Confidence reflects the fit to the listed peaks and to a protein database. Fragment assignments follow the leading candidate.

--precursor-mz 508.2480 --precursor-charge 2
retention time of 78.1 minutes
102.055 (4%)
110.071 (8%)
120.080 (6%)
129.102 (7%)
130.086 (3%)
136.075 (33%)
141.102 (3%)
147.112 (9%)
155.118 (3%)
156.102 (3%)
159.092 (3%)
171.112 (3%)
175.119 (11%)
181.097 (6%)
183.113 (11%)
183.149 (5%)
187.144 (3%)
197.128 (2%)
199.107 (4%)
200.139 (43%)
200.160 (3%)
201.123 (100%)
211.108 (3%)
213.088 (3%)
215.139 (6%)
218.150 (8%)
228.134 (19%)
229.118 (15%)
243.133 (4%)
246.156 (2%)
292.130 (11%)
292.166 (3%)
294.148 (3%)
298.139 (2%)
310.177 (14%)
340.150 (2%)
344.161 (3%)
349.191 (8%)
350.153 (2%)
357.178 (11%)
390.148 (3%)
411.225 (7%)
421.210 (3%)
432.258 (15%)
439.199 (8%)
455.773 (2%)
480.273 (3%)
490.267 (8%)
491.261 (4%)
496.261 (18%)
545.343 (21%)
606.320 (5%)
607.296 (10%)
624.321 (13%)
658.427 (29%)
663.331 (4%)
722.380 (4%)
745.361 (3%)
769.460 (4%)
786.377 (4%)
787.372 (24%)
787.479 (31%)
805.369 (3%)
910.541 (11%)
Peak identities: y1+ +K 147.112; y2+ +A 218.150; y3+ +M 349.191; y4+ +F 496.261; y5+ +Q 624.321; y6+ +Y 787.372; b2+ +DL 229.118; y1-H2O+ 129.102; y1-NH3+ 130.086; y2-H2O+ 200.139; y5-NH3+ 607.296; b2-H2O+ 211.108; a2+ 201.123; int FMA 350.153; int YQF 439.199; imm. F 120.080; imm. Y 136.075
ID: DLYQFMAK, 0.99
Modifications: none
Elemental formula: C47H70N10O13S
Mass error: -3.0 ppm
Matched intensity: 49%
Protein match: Methionine--tRNA ligase, cytoplasmic (MARS1, P56192)
Termini: one end was not made by the enzyme

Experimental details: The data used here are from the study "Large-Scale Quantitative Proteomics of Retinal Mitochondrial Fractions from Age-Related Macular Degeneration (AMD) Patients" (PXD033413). The sample material stems from Homo sapiens. Sample details: material: retinal pigment epithelium, organelle-enriched fraction; clinical group: early AMD (Minnesota Grading System stage 2). The protease here was trypsin. The mass spectrometer was Orbitrap Fusion Lumos.